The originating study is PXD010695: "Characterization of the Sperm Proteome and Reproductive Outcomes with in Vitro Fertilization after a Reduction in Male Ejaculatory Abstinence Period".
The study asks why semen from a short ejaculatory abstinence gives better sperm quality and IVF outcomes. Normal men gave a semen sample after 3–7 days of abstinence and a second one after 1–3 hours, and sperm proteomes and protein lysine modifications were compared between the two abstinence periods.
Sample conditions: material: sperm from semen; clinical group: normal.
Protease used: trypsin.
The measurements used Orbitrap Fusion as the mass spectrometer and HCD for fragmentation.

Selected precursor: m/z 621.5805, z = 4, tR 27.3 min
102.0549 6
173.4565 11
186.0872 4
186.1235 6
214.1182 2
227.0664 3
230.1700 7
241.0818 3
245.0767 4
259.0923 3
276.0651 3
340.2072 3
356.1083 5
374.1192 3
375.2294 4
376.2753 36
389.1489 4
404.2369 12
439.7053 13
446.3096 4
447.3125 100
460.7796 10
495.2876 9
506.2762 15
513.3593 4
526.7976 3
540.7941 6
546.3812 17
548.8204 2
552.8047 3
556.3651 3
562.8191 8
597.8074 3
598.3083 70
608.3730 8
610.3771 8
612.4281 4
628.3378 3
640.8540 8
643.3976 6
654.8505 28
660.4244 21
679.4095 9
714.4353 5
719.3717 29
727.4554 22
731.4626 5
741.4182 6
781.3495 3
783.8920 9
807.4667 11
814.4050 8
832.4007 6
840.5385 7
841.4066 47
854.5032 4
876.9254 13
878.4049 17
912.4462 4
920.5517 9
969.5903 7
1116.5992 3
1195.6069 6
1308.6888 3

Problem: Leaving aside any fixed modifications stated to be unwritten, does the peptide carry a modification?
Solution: Yes, this peptide has a TMT 6/10/11-plex tag on the N-terminus, carbamidomethylation on C7 and a TMT 6/10/11-plex tag on K18.

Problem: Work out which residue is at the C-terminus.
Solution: K = lysine.

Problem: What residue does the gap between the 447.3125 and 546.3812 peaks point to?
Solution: Spacing 99.0687 -> valine (V), residue mass 99.0684.

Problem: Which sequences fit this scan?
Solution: {"(+229.16)-QHLAQLC(+57.02)DIEEDAANVAK(+229.16)": "confident, 98%"}

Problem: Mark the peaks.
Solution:
y2	447.3125
b8(2+)	598.3083
b12(2+)	841.4066
y1	376.2753
b10(2+)	719.3717
b9(2+)	654.8505
y4	660.4244
y3	546.3812
b13(2+)	876.9254
b5(2+)	404.2369
b5	807.4667
b6(2+)	460.7796
b11(2+)	783.8920
b6	920.5517
b4	679.4095
b2	495.2876
b3	608.3730
intact tag	230.1700
b12-18(2+)	832.4007
b8	1195.6069
b7(2+)	540.7941
int(NV-28)	186.1235
y4-17	643.3976
immonium E	102.0549
y5-17	714.4353
int(EED-18)	356.1083
y5	731.4626
int(AN)	186.0872
int(LC(+57.02)D)	389.1489
b14(2+)	912.4462
int(ED)	245.0767
b9	1308.6888
int(EED)	374.1192
b4(2+)	340.2072
int(ED-18)	227.0664
int(C(+57.02)D)	276.0651
int(EE-18)	241.0818
int(EE)	259.0923
int(NV)	214.1182

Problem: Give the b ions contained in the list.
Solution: b2, b3, b4, b5, b6, b7, b8, b9, b10, b11, b12, b13 and b14.